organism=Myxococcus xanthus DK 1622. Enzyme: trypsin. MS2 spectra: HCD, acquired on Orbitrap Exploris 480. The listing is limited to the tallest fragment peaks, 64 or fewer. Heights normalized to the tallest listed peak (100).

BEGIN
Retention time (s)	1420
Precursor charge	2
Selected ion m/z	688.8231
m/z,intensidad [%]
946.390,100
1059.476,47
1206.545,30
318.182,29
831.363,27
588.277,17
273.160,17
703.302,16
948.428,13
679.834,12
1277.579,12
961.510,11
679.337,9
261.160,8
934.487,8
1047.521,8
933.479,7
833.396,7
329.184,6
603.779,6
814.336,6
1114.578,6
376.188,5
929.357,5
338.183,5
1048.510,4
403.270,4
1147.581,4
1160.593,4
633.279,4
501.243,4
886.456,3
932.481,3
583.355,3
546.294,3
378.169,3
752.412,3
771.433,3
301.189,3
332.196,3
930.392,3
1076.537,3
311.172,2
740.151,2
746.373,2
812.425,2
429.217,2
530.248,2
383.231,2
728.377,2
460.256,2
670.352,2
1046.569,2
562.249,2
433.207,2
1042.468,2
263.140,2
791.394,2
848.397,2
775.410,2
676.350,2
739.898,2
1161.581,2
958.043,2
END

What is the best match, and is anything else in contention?
VAFIDQDSYYR
How sure: 0.90
Could also be: none

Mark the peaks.
261.160 -> internal-FI | 318.182 -> b3 | 332.196 -> internal-AFI | 338.183 -> y2 | 376.188 -> internal-FID | 501.243 -> y3 | 546.294 -> b5 | 588.277 -> y4 | 603.779 -> y9^2 | 703.302 -> y5 | 814.336 -> y6-NH3 | 831.363 -> y6 | 929.357 -> y7-NH3 | 946.390 -> y7 | 1059.476 -> y8 | 1206.545 -> y9 | 1277.579 -> y10

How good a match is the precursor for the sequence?
That is an error of -6.7 ppm, since the calculated m/z is 688.8277.

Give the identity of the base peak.
m/z 946.390 corresponds to y7, i.e. the last 7 residues (DQDSYYR), charge 1+.

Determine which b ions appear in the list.
b3 and b5.

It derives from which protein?
Uridine kinase (udk, Q1D4T9), residues 33 to 43.